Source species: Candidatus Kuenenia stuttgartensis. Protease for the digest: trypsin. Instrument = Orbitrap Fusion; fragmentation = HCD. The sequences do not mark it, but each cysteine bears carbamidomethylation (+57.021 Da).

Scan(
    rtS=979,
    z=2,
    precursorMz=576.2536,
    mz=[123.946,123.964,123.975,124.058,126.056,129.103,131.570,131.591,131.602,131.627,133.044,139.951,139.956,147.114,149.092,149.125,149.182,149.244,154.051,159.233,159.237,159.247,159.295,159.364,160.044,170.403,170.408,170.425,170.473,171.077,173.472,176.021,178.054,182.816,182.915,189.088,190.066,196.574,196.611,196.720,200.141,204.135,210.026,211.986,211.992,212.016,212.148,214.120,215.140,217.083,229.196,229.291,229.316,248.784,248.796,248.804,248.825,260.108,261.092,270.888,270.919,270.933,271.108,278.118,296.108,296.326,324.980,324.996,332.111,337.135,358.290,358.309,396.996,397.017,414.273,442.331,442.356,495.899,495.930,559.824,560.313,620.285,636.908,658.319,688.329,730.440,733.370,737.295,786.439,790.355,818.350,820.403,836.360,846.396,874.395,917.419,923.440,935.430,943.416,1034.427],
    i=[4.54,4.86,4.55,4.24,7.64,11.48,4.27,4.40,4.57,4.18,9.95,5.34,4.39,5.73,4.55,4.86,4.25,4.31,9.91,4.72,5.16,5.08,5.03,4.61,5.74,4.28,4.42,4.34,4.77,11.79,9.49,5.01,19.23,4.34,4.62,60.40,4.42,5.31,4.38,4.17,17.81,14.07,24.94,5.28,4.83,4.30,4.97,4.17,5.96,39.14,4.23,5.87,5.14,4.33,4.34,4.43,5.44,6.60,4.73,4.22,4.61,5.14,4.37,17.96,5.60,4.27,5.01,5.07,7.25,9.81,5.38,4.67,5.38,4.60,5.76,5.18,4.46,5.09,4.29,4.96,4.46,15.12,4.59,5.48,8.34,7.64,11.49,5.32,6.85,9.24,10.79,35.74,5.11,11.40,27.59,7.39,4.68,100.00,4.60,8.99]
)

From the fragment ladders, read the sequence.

Precursor m/z 576.2536 at 2+ works out to 1150.493 Da neutral mass.

From a start of water plus a proton (19.018), the y ions read from the C-terminal end:
y2 278.118: +259.100 = possibly C(+57.02) + V, or M + Q (order not shown)
y? 620.285: +342.167 = possibly R + W (order not shown)
y? 733.370: +113.085 = L/I
y? 820.403: +87.033 = S
y? 935.430: +115.027 = D
Taking the last y ion from MH+ leaves 216.07 = possibly D + T, or E + S (order not shown)

Starting from a proton (1.007), the b series reads from the N-terminus:
b2 217.083: +216.076 = possibly D + T, or E + S (order not shown)
b3 332.111: +115.028 = D
b? 688.329: +356.218 = an unread stretch
b? 874.395: +186.066 = possibly W, or A + D, or E + G (order not shown)
b? 1034.427: +160.032 = C(+57.02)
Last b ion to MH+ minus water: 99.06 = V

Given the precursor mass, the b ion at 688.329 and the y ion at 620.285 break bonds that are 156.11 apart: R

What the steps support is [gap 216.076]DSLR[gap 186.066]CV; they leave the rest open. L = Leu or Ile.

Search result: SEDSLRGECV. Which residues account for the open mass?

- SE: calculated 216.075, observed 216.076
- GE: calculated 186.064, observed 186.066
The whole peptide comes to 1150.492 Da, against 1150.493 measured.

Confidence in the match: high, 99%
Fragment annotation:
133.044	imm C(cam)
189.088	a2
217.083	b2
260.108	y2-H2O
278.118	y2
332.111	b3
620.285	y5
688.329	b6
733.370	y6
820.403	y7
846.396	a8
874.395	b8
917.419	y8-H2O
935.430	y8
1034.427	b9